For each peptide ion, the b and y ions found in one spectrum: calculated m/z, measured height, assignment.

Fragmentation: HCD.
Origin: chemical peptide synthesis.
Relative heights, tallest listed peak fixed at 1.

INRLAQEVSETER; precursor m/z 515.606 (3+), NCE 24
(228.134 0.01) b2,
(304.162 0.02) y2,
(311.146 0.06) y5^2,
(348.711 0.06) b6^2,
(360.680 0.06) y6^2,
(384.235 0.02) b3,
(405.209 0.13) y3,
(413.233 0.30) b7^2,
(462.767 0.09) b8^2,
(497.319 0.02) b4,
(506.283 0.03) b9^2,
(534.252 0.16) y4,
(568.357 0.10) b5,
(621.284 1.00) y5,
(659.341 0.05) y11^2,
(696.415 0.09) b6,
(716.363 0.16) y12^2,
(720.352 0.22) y6,
(825.458 0.35) b7,
(849.395 0.14) y7,
(924.526 0.05) b8

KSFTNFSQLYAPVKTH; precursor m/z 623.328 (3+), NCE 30
(129.066 0.02) y2^2,
(156.077 1.00) y1,
(216.134 0.02) b2,
(257.124 0.10) y2,
(291.174 0.36) y5^2,
(326.692 0.12) y6^2,
(385.219 0.14) y3,
(406.701 0.03) b7^2,
(408.224 0.03) y7^2,
(464.250 0.02) b4,
(464.766 0.03) y8^2,
(470.730 0.03) b8^2,
(484.288 0.05) y4,
(527.272 0.14) b9^2,
(578.293 0.07) b5,
(581.341 0.78) y5,
(644.322 0.03) b11^2,
(652.378 0.31) y6,
(725.362 0.10) b6,
(812.394 0.08) b7,
(815.441 0.25) y7,
(870.441 0.29) y15^2,
(928.525 0.05) y8,
(940.452 0.39) b8,
(1053.536 0.29) b9,
(1216.600 0.05) b10,
(1287.637 0.03) b11

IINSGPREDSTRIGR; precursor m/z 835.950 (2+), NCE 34
(175.119 0.27) y1,
(227.175 0.27) b2,
(232.140 0.10) y2,
(341.218 0.10) b3,
(345.224 0.18) y3,
(428.250 0.05) b4,
(501.326 0.02) y4,
(593.818 0.05) y10^2,
(602.373 0.02) y5,
(622.329 0.10) y11^2,
(663.842 0.32) b12^2,
(665.845 0.08) y12^2,
(689.405 0.48) y6,
(720.384 0.08) b13^2,
(722.866 0.05) y13^2,
(738.426 0.08) b7,
(748.894 1.00) b14^2,
(779.408 0.05) y14^2,
(804.432 0.15) y7,
(867.468 0.12) b8,
(933.475 0.02) y8,
(982.495 1.00) b9,
(1069.527 0.05) b10,
(1170.575 0.05) b11,
(1496.782 0.08) b14

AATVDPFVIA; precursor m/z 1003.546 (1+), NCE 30
(143.081 0.08) b2,
(244.129 0.52) b3,
(302.207 0.12) y3,
(343.198 0.34) b4,
(458.225 0.53) b5,
(546.329 1.00) y5,
(555.277 0.13) b6,
(702.346 0.91) b7,
(801.414 0.98) b8

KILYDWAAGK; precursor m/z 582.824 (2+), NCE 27
(147.113 0.06) y1,
(204.134 0.19) y2,
(242.186 0.21) b2,
(275.171 0.16) y3,
(346.208 0.09) y4,
(355.270 0.12) b3,
(518.334 0.04) b4,
(532.288 0.23) y5,
(633.361 0.10) b5,
(647.315 0.17) y6,
(810.378 0.36) y7,
(819.440 0.01) b6,
(890.477 0.05) b7,
(923.462 1.00) y8,
(961.514 0.06) b8,
(1018.536 0.04) b9,
(1036.546 0.40) y9

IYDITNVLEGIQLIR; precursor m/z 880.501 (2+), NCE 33
(175.119 0.23) y1,
(277.155 0.20) b2,
(288.203 0.08) y2,
(392.182 0.77) b3,
(401.287 0.09) y3,
(505.266 0.04) b4,
(529.346 0.18) y4,
(606.313 0.03) b5,
(642.430 0.06) y5,
(699.451 0.55) y6,
(720.356 0.03) b6,
(819.425 0.07) b7,
(828.494 0.48) y7,
(941.578 1.00) y8,
(1040.646 0.28) y9,
(1154.689 0.46) y10,
(1255.737 0.73) y11,
(1368.821 0.13) y12,
(1483.848 0.26) y13,
(1646.911 0.02) y14

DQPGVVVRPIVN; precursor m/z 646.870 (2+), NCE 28
(133.061 0.14) y1,
(232.129 0.02) y2,
(244.093 0.26) b2,
(398.167 0.03) b4,
(442.266 0.03) y4,
(497.235 0.05) b5,
(525.327 1.00) y10^2,
(596.304 0.01) b6,
(598.367 0.06) y5,
(697.436 0.12) y6,
(796.504 0.23) y7,
(851.473 0.02) b8,
(895.572 0.04) y8,
(952.594 0.07) y9,
(1049.647 0.34) y10